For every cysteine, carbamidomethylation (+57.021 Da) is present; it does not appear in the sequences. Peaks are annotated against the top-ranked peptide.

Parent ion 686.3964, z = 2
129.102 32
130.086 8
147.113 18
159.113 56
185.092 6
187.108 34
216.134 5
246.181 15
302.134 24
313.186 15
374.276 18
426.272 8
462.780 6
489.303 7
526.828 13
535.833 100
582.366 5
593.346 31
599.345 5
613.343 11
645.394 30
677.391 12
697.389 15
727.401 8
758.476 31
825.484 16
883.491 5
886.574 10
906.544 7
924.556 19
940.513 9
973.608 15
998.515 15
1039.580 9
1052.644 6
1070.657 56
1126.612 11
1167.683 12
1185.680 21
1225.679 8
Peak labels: y1 at 147.113 | y2 at 246.181 | y3 at 374.276 | y4 at 489.303 | y6 at 645.394 | y7 at 758.476 | y8 at 886.574 | y9 at 973.608 | y10 at 1070.657 | y10^2 at 535.833 | y11 at 1185.680 | y11^2 at 593.346 | b2 at 187.108 | b3 at 302.134 | b7 at 727.401 | b9 at 883.491 | b10 at 998.515 | b11 at 1126.612 | b12 at 1225.679 | b12^2 at 613.343 | y1-H2O at 129.102 | y1-NH3 at 130.086 | y10-H2O at 1052.644 | y10-H2O^2 at 526.828 | y11-H2O at 1167.683 | a2 at 159.113 | precursor-H2O^2 at 677.391 | internal-PS at 185.092 | internal-SK at 216.134 | internal-PSK at 313.186 | internal-PSKL at 426.272 | internal-PSKLGV at 582.366
Candidate: SVDPSKLGVDKVK
Match confidence: 99%
Next best: n/a
Elemental formula: C60H106N16O20
Monoisotopic mass: 1370.7769 Da
Mass error: +1.0 ppm
Bond coverage: 10 of 12
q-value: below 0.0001
Protein: Carboxypeptidase (SMACR_01911, A0A8S8ZX07)
Residues: 138-150
Species: Sordaria macrospora
Order not fixed by the main ion series: S1-V2, G8-V9

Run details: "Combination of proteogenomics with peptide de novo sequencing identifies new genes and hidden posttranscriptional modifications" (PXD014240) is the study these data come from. Derived from Sordaria macrospora. Recorded for this sample: strain: R19027 (wild type); genotype: wild type; genome: PRJNA391581; material: mycelium; time: 7 days; medium: BMM liquid medium; method: trypsin digestion, pH 8. Proteins were cut into peptides with trypsin.